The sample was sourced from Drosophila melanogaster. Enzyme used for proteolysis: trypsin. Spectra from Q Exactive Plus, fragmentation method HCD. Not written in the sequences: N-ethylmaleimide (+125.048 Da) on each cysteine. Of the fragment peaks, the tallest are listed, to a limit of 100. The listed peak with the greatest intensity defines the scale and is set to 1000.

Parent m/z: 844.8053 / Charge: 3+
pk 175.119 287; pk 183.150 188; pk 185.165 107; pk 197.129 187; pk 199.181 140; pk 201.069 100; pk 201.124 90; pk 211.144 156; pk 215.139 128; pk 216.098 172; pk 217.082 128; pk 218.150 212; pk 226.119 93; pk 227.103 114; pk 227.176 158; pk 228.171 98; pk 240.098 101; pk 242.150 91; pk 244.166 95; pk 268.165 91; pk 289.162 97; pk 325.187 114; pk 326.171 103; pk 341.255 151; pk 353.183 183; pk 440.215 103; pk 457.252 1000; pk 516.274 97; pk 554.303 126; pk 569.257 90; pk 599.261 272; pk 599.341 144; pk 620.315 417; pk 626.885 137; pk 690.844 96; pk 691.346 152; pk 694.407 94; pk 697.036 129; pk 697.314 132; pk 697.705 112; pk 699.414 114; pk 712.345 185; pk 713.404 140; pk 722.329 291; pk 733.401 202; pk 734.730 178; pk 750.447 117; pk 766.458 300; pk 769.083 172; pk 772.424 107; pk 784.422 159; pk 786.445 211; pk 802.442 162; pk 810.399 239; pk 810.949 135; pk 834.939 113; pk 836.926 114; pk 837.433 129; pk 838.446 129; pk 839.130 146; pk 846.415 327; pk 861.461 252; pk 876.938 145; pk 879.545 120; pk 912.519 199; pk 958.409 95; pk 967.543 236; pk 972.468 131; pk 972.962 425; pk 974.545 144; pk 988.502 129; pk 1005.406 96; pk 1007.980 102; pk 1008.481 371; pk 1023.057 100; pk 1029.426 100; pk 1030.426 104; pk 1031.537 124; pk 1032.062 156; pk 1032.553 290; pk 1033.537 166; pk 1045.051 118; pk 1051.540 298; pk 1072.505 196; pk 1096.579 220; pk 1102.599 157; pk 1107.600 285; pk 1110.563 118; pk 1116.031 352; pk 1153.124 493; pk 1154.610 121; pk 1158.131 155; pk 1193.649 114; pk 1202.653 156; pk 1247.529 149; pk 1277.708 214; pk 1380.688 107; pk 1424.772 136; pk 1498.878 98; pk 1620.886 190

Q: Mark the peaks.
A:
201.12	y2-NH3
211.14	b2-NH3
218.15	y2
228.17	b2
341.26	b3
554.30	y9²⁺
599.34	b5
713.40	b13²⁺
766.46	y7
769.08	y20³⁺
784.42	b7
802.44	y14-NH3²⁺
810.95	y14²⁺
839.13	prec-NH3³⁺
879.55	y8
912.52	b8
967.54	y17²⁺
1023.06	y18-H2O²⁺
1032.06	y18²⁺
1045.05	b18²⁺
1096.58	y19²⁺
1107.60	y9
1153.12	y20²⁺
1158.13	b20²⁺
1193.65	b21²⁺
1202.65	y21²⁺
1277.71	y11
1424.77	y12
1620.89	y14

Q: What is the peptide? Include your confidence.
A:
1. KVIEEGQKPVFGICLGHQLLAK	0.99